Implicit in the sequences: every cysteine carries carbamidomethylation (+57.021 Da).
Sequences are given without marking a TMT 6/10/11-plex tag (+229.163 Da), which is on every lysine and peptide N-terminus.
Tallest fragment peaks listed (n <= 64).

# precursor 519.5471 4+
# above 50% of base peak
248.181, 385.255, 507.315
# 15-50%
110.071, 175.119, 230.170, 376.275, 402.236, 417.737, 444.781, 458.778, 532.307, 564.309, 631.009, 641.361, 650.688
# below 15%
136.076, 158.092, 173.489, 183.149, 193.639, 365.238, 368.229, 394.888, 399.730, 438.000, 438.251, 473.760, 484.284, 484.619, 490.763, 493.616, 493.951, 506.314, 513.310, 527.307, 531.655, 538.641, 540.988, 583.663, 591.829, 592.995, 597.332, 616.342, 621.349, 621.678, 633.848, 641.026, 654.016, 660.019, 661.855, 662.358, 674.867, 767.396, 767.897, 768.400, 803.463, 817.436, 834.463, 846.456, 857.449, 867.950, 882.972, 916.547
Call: RYLGDASKEPDPLR, 0.90
Molecular formula: C86[13C]8H153N23[15N]2O27
Calculated monoisotopic mass: 2074.1577 Da
Precursor error: +0.8 ppm
Share of listed intensity explained: 33%
Cleavages seen: 5 of 13
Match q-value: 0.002
Source protein: NADH dehydrogenase [ubiquinone] 1 beta subcomplex subunit 7 (NDUFB7, F1SCH1)
Protein's organism: Sus scrofa
Residues whose order the peaks leave open: Y2-D5, A6-E9, P10-D11, P12-L13
Fragment assignments: {"y1": 175.119, "y3": 385.255, "y5": 597.332, "y9(2+)": 621.349, "b1(2+)": 193.639, "b5": 834.463, "b5(2+)": 417.737, "b9(3+)": 493.616, "b11(3+)": 564.309, "y1-NH3": 158.092, "y3-NH3": 368.229, "b2-NH3": 532.307, "b5-NH3": 817.436, "imm(Y)": 136.076, "whole tag": 230.170, "b9(3+) iso1": 493.951}

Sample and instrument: Sample origin: Sus scrofa domesticus. Experimental condition: strain: Large White; material: myocardial tissue. Protein digestion was performed with trypsin. Acquisition: HCD on Orbitrap Fusion.